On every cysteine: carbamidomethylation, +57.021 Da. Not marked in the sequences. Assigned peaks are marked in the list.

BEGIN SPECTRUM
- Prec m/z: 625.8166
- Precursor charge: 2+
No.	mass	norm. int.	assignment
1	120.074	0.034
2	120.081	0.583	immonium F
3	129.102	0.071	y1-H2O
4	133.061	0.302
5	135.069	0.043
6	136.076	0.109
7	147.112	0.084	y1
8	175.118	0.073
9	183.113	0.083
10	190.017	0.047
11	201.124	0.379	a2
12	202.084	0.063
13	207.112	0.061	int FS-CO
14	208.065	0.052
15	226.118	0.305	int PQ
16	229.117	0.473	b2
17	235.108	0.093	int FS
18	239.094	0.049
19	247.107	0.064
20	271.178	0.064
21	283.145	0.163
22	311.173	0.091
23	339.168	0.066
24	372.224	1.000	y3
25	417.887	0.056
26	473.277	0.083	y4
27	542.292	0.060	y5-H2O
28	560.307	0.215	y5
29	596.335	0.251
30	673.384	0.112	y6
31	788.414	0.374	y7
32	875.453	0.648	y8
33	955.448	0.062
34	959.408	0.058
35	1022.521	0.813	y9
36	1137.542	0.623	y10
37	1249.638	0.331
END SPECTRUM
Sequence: IDFSDISTPQK
Match probability: 0.99
Modified residues: none | Precursor mass error: -0.3 ppm | Bond coverage: 9 of 10 | Precursor neutral mass: 1249.619 Da

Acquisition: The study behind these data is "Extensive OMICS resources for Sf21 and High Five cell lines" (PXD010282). Species listed for the study: Spodoptera frugiperda and Trichoplusia ni. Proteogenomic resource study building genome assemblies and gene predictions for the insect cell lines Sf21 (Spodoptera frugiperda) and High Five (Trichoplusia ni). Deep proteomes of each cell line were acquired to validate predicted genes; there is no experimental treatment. Experimental condition: strain: High Five; material: cells; extract: tryptic peptides, high pH reversed-phase prefractionated; method: MaxQuant Andromeda peak list, HCD FTMS. Proteins were cut into peptides with trypsin. Processing: isotope clusters collapsed and converted to charge 1; other peaks left as measured.